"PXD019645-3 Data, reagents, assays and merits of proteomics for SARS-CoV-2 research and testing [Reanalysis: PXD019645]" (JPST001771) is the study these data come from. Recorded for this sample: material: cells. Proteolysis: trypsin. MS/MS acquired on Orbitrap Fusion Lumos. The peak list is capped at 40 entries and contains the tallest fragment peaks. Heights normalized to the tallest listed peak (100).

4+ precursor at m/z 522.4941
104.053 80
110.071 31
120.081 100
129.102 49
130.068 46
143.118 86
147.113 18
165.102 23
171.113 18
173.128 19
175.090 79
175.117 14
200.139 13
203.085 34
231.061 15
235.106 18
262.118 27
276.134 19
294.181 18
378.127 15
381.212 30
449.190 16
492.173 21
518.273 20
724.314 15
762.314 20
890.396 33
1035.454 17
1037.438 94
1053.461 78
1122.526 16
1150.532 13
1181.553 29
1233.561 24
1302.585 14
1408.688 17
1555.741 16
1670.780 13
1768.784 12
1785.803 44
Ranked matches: {"MAVDDFNLKYENEHSFK": "very strong, 99%"}
Mods: none
Chemical formula: C93H135N23O30S
Calculated monoisotopic mass: 2085.9466 Da
Error: +0.3 ppm
Explained intensity: 73%
Bonds covered: 12 of 16
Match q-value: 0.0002
Assignments:
* 147.113 = y1
* 294.181 = y2
* 381.212 = y3
* 518.273 = y4
* 890.396 = y7
* 1053.461 = y8
* 1181.553 = y9
* 1408.688 = y11
* 1555.741 = y12
* 1670.780 = y13
* 1785.803 = y14
* 203.085 = b2
* 129.102 = y1-H2O
* 1035.454 = y8-H2O
* 1768.784 = y14-NH3
* 175.090 = a2
* 143.118 = internal AV-CO
* 171.113 = internal AV
* 231.061 = internal DD
* 235.106 = internal SF
* 262.118 = internal FN
* 378.127 = internal DDF
* 492.173 = internal DDFN
* 104.053 = imm. M
* 110.071 = imm. H
* 120.081 = imm. F